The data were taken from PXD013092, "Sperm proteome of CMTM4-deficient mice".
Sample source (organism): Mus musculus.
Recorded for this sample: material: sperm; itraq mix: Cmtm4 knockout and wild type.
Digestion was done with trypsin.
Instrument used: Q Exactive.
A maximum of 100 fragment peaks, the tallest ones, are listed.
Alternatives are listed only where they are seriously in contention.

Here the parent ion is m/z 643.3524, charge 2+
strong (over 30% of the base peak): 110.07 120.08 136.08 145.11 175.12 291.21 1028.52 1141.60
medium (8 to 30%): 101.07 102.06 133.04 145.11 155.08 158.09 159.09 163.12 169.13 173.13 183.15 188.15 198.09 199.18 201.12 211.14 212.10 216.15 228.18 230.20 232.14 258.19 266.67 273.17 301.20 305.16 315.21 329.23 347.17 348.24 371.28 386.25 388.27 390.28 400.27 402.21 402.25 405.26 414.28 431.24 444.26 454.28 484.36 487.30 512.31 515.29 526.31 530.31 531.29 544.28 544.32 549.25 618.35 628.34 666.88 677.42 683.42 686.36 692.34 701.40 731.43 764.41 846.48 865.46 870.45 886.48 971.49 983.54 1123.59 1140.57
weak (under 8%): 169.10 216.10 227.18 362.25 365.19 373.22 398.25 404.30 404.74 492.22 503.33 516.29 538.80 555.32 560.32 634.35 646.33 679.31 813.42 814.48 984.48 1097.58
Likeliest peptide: (+144.10)-IGTGSFGTVFR, probability 0.99
Mods: an iTRAQ 4-plex tag on the N-terminus; Elemental formula: C56[13C]3H92N15[15N]O16; Explained intensity: 30%; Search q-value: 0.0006; Protein: Serine/threonine-protein kinase A-Raf (Araf, P04627); Observed mass: 1284.690 Da
Annotated peaks: tag ion at 145.11; y10 at 1028.52; y1 at 175.12; immonium F at 120.08; b1 at 258.19; y1-NH3 at 158.09; y8 at 870.45; a1 at 230.20; a3 at 388.27; y2-NH3 at 305.16; y9 at 971.49; b7 at 764.41; b2 at 315.21; int(GTG-H2O) at 198.09; b8 at 865.46; b5 at 560.32; b3-H2O at 398.25; y7 at 813.42; parent-H2O²⁺ at 634.35; int(GTG) at 216.10